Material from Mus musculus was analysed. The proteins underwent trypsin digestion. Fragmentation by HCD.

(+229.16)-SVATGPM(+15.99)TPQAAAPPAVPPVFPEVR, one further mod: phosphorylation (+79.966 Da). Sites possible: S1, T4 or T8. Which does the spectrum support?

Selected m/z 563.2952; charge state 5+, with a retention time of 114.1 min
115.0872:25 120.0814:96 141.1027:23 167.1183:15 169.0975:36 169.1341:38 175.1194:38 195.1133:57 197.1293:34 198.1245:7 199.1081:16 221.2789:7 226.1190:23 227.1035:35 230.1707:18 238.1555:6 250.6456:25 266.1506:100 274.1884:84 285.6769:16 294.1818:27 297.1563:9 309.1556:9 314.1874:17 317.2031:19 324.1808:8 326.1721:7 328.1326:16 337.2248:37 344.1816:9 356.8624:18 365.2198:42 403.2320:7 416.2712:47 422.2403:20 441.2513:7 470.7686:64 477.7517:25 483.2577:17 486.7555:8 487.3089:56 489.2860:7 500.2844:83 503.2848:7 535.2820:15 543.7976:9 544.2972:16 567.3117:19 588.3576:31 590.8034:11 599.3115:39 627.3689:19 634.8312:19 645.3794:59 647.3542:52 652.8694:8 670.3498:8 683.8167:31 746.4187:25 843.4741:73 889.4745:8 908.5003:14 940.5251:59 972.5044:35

Ion(s) b4+ at 588.3576, b5+ at 645.3794 and b7+ at 889.4745: match for T8, no match for T4. Ion(s) b2+ at 416.2712, b3+ at 487.3089 and b5+ at 645.3794: match for T8, no match for S1. T8 bears the modification, and the peptide is (+229.16)-SVATGPM(+15.99)T(+79.97)PQAAAPPAVPPVFPEVR.

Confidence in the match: near certain, 98%
Identified fragments: 120.0814 [F immonium] | 141.1027 [AP-CO internal] | 167.1183 [PP-CO internal] | 169.0975 [AP internal] | 169.1341 [VP-CO internal] | 175.1194 [y1+] | 195.1133 [PP internal] | 197.1293 [VP internal] | 198.1245 [PQ-CO internal] | 199.1081 [PE-CO internal] | 226.1190 [PQ internal] | 227.1035 [PE internal] | 230.1707 [whole tag] | 250.6456 [y4++] | 266.1506 [APP internal] | 274.1884 [y2+] | 294.1818 [VPP internal] | 297.1563 [PQA internal] | 317.2031 [b1+] | 324.1808 [y5++] | 326.1721 [PEV internal] | 365.2198 [PPAV internal] | 403.2320 [y3+] | 416.2712 [b2+] | 422.2403 [y7++] | 441.2513 [PPVF internal] | 470.7686 [y8++] | 483.2577 [y4-NH3+] | 487.3089 [b3+] | 500.2844 [y4+] | 588.3576 [b4+] | 627.3689 [b5-H2O+] | 645.3794 [b5+] | 647.3542 [y5+] | 652.8694 [y12++] | 746.4187 [y6+] | 843.4741 [y7+] | 889.4745 [b7+] | 940.5251 [y8+] | 972.5044 [b8-H3PO4+]